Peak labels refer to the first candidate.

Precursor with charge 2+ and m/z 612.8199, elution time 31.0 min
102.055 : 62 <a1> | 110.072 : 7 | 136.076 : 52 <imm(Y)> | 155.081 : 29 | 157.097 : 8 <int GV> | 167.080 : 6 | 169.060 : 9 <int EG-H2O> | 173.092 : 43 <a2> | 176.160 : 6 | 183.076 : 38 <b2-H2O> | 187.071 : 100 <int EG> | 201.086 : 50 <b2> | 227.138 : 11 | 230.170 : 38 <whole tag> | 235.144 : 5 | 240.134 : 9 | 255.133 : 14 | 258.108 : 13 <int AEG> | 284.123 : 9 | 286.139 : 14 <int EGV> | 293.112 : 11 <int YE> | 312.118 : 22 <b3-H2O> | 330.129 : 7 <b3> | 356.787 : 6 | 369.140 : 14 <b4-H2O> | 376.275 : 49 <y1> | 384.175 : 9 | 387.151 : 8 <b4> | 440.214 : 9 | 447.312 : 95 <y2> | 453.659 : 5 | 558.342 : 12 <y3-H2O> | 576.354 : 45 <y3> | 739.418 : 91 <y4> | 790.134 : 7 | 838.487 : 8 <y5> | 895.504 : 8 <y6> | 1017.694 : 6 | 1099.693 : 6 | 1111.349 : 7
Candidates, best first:
  EAEGVYEAK[TMT6plex] (99%)
Mods: a TMT 6/10/11-plex tag on K9
Formula: C51[13C]4H86N11[15N]O19
Monoisotopic mass: 1223.6237 Da
Explained intensity: 84%
Protein: Titin (Q28733)
Organism: Oryctolagus cuniculus
Order taken from the database: E1-A2

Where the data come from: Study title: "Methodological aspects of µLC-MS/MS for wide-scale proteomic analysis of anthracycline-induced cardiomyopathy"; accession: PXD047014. Sample: Oryctolagus cuniculus. Conditions of this sample: strain: New Zealand White; material: left ventricular myocardium; tmt channels: daunorubicin-treated and saline control, 3 animals each. Protease used: trypsin. Acquisition: HCD on Q Exactive.